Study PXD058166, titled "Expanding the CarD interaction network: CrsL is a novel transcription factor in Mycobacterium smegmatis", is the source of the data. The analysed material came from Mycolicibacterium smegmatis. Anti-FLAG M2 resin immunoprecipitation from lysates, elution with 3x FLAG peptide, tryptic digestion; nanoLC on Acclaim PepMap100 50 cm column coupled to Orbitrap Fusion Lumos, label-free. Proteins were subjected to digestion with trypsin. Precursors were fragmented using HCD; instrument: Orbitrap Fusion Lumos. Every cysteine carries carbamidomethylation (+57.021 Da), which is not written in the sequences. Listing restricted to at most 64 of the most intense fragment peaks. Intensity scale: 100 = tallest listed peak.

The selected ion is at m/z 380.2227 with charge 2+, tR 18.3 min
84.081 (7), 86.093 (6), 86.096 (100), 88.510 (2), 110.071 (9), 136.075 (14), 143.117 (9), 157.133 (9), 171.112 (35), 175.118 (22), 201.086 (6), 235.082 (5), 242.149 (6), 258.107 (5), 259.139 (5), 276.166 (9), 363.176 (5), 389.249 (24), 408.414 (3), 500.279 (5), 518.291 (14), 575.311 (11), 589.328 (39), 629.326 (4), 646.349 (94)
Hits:
1. LGAELTR 99%
Mods: none; Molecular formula: C32H58N10O11; Mass error: +2.9 ppm; Matched intensity: 84%; Bonds covered: 6 of 6; Organism: Mycolicibacterium smegmatis
Interpreted peaks: Imm-L/I = 86.096, y6 = 646.349, y5 = 589.328, b2 = 171.112, y3 = 389.249, y1 = 175.118, y4 = 518.291, a2 = 143.117, y2 = 276.166, b3 = 242.149, internal AE = 201.086, y2-NH3 = 259.139, y4-H2O = 500.279, internal GAE = 258.107, y6-NH3 = 629.326